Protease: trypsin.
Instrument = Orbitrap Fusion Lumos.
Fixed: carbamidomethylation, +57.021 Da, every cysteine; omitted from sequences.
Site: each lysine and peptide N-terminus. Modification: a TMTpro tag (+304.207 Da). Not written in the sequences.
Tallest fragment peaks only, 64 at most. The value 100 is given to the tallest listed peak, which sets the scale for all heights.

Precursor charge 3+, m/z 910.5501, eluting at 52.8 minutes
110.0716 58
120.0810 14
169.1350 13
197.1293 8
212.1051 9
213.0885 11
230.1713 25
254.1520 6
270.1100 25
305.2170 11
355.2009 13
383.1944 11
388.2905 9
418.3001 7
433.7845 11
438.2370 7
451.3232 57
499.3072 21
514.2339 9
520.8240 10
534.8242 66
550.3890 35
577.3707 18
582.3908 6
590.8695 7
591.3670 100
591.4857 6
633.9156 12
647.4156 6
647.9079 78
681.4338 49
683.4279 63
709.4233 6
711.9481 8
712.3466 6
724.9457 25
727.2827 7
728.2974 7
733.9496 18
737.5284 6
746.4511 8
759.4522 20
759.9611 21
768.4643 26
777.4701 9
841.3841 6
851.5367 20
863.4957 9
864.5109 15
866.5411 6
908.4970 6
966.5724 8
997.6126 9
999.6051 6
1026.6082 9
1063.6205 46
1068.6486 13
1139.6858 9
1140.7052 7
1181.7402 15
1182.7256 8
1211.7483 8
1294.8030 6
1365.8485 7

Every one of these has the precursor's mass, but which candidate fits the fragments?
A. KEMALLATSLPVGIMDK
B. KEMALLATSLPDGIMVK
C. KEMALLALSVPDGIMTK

The answer is B.

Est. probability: 0.99
Peak annotations:
- 591.3670: b5^2
- 647.9079: b6^2
- 534.8242: b4^2
- 683.4279: b7^2
- 451.3232: y1
- 681.4338: y3
- 1063.6205: y7
- 550.3890: y2
- 768.4643: b9-18^2
- 724.9457: b8-18^2
- 270.1100: internal PDG
- 499.3072: b3^2
- 851.5367: y5
- 733.9496: b8^2
- 1181.7402: b5
- 1068.6486: b4
- 305.2170: tag ion
- 433.7845: b2^2
- 213.0885: internal PD
- 383.1944: internal LPDG
- 514.2339: internal PDGIM
- 777.4701: b9^2
- 997.6126: b3
- 966.5724: y6
- 1365.8485: b7
- 1294.8030: b6
- 737.5284: b1